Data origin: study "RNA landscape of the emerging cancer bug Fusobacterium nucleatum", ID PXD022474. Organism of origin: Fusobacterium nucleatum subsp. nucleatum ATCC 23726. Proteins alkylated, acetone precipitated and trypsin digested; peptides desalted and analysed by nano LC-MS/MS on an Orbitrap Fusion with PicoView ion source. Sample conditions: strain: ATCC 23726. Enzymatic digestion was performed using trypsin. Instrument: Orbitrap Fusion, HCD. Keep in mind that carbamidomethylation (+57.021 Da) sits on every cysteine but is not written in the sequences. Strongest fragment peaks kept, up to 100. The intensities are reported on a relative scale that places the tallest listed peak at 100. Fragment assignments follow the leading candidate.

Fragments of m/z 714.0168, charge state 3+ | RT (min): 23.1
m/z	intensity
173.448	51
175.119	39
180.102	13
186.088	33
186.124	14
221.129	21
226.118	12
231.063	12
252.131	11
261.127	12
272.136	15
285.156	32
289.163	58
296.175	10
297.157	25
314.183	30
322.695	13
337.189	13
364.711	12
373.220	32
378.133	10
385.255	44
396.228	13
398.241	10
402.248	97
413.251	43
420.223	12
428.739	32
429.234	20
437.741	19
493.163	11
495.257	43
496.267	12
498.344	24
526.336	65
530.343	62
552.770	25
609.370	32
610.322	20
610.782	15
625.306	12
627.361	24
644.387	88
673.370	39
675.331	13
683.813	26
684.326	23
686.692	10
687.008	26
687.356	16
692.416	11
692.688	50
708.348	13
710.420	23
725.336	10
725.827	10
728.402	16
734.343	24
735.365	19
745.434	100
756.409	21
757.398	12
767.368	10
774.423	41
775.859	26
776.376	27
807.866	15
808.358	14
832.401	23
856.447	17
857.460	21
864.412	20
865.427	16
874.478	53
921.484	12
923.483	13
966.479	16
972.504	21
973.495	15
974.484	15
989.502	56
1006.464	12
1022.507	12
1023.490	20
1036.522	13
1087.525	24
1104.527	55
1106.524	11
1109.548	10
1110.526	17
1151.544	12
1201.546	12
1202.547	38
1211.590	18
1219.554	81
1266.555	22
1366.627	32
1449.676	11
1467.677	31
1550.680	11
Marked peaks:
175.119 y1
186.088 internal GQ
186.124 b2
231.063 internal DD
261.127 internal LM[Oxidation]
272.136 y2-NH3
285.156 internal GQV
289.163 y2
296.175 b3-H2O
297.157 b3-NH3
314.183 b3
322.695 y5^2+
337.189 b6^2+
364.711 y6-NH3^2+
373.220 y6^2+
378.133 internal FDD
385.255 a4
396.228 b4-NH3
398.241 internal GQVL
402.248 y3
413.251 b4
428.739 y7-H2O^2+
429.234 y7-NH3^2+
437.741 y7^2+
495.257 y8^2+
498.344 a5
526.336 b5
530.343 y4
552.770 y9^2+
609.370 b6-CH4SO
627.361 y5-NH3
644.387 y5
673.370 b6
683.813 y11^2+
692.688 parent-CH4SO^3+
708.348 parent-NH3^3+
710.420 b7-CH4SO
725.336 y12-H2O^2+
725.827 y12-NH3^2+
728.402 y6-NH3
734.343 y12^2+
745.434 y6
756.409 b7-H2O
757.398 b7-NH3
774.423 b7
775.859 y13-CH4SO^2+
807.866 y13^2+
832.401 y14-CH4SO^2+
857.460 y7-NH3
864.412 y14^2+
874.478 y7
921.484 b8
989.502 y8
1006.464 y17^2+
1036.522 b9
1104.527 y9
1151.544 b10
1201.546 y10-H2O
1202.547 y10-NH3
1219.554 y10
1266.555 b11
1366.627 y11
1449.676 y12-H2O
1467.677 y12
Sequences that fit:
1. KGQVLM[Oxidation]TFDDDETNKLNR (confidence 99%)
Elemental formula: C89H146N26O33S
Calculated monoisotopic mass: 2139.0266 Da
Explained intensity: 76%
Bond coverage: 17 of 17
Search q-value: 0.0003
From protein: Efflux transporter, RND family, MFP subunit (HMPREF0397_1343, D5RDQ8)
Residues: 89-106
Neutral mass: 2139.029 Da
Residues whose order the peaks leave open: none